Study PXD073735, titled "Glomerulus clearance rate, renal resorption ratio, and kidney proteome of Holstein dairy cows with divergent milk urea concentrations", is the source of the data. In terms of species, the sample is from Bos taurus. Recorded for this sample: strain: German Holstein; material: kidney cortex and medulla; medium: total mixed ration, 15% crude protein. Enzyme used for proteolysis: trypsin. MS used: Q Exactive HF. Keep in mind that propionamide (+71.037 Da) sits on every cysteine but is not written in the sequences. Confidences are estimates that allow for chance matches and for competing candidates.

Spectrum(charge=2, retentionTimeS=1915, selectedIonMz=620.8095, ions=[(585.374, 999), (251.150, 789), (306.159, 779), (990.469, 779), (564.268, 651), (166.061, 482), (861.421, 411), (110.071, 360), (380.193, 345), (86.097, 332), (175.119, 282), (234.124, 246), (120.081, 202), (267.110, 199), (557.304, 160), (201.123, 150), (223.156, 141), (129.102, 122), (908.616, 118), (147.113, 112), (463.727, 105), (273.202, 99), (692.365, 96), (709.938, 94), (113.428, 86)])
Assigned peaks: b2 251.15; y2 306.16; y8 990.47; y9²⁺ 564.27; y7 861.42; H immonium 110.07; b3 380.19; L/I immonium 86.10; y1 175.12; internal HE 267.11; a2 223.16
Candidate: IHEAQIQDMR
Estimated confidence: 99%
Molecular formula: C51H85N17O17S
Backbone bonds with an ion: 5 of 9
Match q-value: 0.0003
Protein: Myosin-9 (MYH9, F1MQ37)
Protein positions: 1182-1191
Taxon: Bos taurus